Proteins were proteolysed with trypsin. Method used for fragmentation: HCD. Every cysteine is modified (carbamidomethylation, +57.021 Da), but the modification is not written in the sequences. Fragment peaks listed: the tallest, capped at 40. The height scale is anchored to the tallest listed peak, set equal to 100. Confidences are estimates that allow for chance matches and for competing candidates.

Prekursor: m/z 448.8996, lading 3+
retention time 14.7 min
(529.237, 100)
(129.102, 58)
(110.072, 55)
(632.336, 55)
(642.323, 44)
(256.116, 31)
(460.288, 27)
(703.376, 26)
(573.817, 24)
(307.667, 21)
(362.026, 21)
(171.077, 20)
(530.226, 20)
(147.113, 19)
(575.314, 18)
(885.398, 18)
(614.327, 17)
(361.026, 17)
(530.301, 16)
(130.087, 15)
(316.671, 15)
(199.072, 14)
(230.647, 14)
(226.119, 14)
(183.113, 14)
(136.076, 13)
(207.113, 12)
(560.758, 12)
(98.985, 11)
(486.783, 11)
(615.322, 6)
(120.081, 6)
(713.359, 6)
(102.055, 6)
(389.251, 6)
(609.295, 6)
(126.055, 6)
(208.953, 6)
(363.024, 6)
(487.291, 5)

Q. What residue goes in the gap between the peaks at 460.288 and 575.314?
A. The gap amounts to 115.026; the matching residue is aspartate (D) at residue mass 115.027.

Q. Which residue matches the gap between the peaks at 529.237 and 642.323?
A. Peak-to-peak difference 113.086; matches leucine or isoleucine (L/I), residue mass 113.084.

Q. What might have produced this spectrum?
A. [Gln->pyro-Glu]-QSSSRIAGDANKK
Probability: 0.99

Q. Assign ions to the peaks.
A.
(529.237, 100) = b5
(129.102, 58) = y1-H2O
(110.072, 55) = unknown
(632.336, 55) = y6
(642.323, 44) = b6
(256.116, 31) = b5-H2O 2+
(460.288, 27) = y4
(703.376, 26) = y7
(573.817, 24) = y11 2+
(307.667, 21) = y6-H2O 2+
(362.026, 21) = unknown
(171.077, 20) = a2
(530.226, 20) = unknown
(147.113, 19) = y1
(575.314, 18) = y5
(885.398, 18) = b9
(614.327, 17) = y6-H2O
(361.026, 17) = unknown
(530.301, 16) = y10 2+
(130.087, 15) = y1-NH3
(316.671, 15) = y6 2+
(199.072, 14) = b2
(230.647, 14) = y4 2+
(226.119, 14) = unknown
(183.113, 14) = unknown
(136.076, 13) = unknown
(207.113, 12) = unknown
(560.758, 12) = unknown
(98.985, 11) = unknown
(486.783, 11) = y9 2+
(615.322, 6) = unknown
(120.081, 6) = unknown
(713.359, 6) = b7
(102.055, 6) = unknown
(389.251, 6) = y3
(609.295, 6) = unknown
(126.055, 6) = unknown
(208.953, 6) = unknown
(363.024, 6) = unknown
(487.291, 5) = unknown

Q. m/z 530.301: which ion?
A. m/z 530.301 is assigned as y10 2+, that is, the last 10 residues (SRIAGDANKK), charge 2+.

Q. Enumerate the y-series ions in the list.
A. y1, y3, y4, y5, y6, y7, y9, y10 and y11.

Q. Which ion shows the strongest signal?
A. The peak at m/z 529.237 belongs to b5, i.e. the first 5 residues (QSSSR), charge 1+.

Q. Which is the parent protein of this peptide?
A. Disks large homolog 5 (DLG5, Q8TDM6), residues 1484 to 1496.